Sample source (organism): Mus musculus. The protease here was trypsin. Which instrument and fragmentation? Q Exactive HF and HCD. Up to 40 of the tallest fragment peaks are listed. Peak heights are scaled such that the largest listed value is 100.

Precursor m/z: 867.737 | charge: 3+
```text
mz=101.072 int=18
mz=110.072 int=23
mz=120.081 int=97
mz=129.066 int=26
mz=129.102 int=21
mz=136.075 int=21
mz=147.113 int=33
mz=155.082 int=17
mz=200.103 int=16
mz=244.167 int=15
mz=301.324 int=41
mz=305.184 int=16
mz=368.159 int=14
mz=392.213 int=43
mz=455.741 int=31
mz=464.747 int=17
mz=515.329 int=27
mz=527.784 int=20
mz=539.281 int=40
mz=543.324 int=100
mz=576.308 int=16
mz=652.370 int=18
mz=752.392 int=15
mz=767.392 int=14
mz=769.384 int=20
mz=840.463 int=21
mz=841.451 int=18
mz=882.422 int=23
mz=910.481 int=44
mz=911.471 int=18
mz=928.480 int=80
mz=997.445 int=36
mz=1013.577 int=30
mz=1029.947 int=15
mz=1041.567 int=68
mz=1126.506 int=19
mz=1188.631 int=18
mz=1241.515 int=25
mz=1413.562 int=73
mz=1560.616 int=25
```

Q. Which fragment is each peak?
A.
y1 +K: 147.113
y3 +SA: 305.184
y4 +S: 392.213
y5 +F: 539.281
y6 +L: 652.370
y7 +D: 767.392
y8 +D: 882.422
y9 +D: 997.445
y11 +DE: 1241.515
y13 +GD: 1413.562
y14 +F: 1560.616
y20(2+): 1029.947
b5: 543.324
b9: 841.451
b10 +S: 928.480
b10(2+): 464.747
b11 +L: 1041.567
b12 +F: 1188.631
y1-H2O: 129.102
b10-H2O: 910.481
b10-H2O(2+): 455.741
a5: 515.329
a11: 1013.577
Imm-F: 120.081

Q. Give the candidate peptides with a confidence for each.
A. IRSSVPSGGSLFGDDEDDDLFSSAK
ID confidence: very high, 99%
Could also be: none close

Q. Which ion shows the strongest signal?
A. m/z 543.324 corresponds to b5, i.e. the first 5 residues (IRSSV), charge 1+.